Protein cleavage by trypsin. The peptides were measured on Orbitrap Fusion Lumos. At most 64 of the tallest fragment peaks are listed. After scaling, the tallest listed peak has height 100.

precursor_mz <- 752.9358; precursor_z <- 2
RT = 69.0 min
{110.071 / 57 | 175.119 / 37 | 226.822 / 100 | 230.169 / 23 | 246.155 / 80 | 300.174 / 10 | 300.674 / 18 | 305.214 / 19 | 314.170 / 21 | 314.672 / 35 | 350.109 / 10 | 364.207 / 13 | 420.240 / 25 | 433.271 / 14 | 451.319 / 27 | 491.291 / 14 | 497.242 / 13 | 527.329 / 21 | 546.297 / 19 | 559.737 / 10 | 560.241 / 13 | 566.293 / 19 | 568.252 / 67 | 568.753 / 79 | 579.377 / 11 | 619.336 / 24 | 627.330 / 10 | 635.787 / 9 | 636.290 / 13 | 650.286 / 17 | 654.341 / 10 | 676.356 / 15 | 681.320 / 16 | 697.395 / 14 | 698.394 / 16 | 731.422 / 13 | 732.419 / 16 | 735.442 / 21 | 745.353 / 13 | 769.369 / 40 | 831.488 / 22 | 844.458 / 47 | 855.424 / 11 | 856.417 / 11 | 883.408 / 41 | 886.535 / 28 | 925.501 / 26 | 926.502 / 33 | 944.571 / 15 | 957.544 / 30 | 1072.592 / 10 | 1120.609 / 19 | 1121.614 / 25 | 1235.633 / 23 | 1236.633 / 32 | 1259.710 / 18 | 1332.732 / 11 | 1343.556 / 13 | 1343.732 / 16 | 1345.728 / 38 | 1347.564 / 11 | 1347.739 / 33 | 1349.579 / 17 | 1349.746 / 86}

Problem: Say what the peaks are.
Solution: 246.155 is y2; 175.119 is y1; 886.535 is y8; 619.336 is b3; 831.488 is b5; 305.214 is whole tag; 1259.710 is b9; 732.419 is b4; 944.571 is b6; 433.271 is b1; 1072.592 is y10

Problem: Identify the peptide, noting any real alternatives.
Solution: (tmtpro)-QADIVLLSDAR
Posterior probability: 0.99
Close rivals: none in contention
Probable co-eluting peptide: (tmtpro)-DYADNHDYINALANSVR (3+, m/z 752.37): 546.297 is y5; 654.341 is b3; 769.369 is b4; 844.458 is y8; 883.408 is b5; 957.544 is y9; 1120.609 is y10; 1235.633 is y11